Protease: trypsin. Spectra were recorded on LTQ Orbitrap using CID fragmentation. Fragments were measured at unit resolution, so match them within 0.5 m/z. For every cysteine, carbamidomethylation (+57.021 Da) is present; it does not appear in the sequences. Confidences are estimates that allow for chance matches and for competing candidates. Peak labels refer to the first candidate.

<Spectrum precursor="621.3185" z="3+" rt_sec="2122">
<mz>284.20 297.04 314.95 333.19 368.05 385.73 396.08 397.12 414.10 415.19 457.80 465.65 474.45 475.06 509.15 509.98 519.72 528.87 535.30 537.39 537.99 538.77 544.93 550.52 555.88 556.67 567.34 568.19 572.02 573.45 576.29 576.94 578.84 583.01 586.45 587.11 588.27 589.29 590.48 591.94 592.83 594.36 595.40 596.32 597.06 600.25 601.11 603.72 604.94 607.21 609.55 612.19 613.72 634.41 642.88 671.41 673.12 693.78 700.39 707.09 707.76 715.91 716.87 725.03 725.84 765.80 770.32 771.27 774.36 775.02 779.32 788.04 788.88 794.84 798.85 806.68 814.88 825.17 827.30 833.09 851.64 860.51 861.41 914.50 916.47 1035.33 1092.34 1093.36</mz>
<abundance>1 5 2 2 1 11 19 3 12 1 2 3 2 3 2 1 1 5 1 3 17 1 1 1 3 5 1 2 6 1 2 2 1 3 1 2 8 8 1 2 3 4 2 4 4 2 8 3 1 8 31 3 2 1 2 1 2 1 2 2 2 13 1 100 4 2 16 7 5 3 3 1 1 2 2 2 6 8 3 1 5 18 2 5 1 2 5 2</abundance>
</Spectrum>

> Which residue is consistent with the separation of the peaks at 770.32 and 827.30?
The step is 56.98; glycine (G) has residue mass 57.02 and matches it.

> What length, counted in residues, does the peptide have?
19 residues long.

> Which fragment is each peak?
y(15)²⁺ (725.03), b(4)-H2O (396.08), y(18)²⁺ (860.51), y(8) (770.32), y(15)-H2O²⁺ (715.91), b(4) or y(9)²⁺ (414.10), y(8)²⁺ (385.73), y(8) isotope (771.27), b(17)²⁺ (814.88), b(11) (1092.34), y(16)²⁺ (774.36), y(10) (914.50), b(3)-H2O (297.04), y(13)²⁺ (612.19), b(4)-H2O isotope (397.12), y(9) (827.30), b(10) (1035.33), b(11) isotope (1093.36)

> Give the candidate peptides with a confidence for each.
[+43.0058]-VATVPQHATSGPGPADVSK
Match confidence: high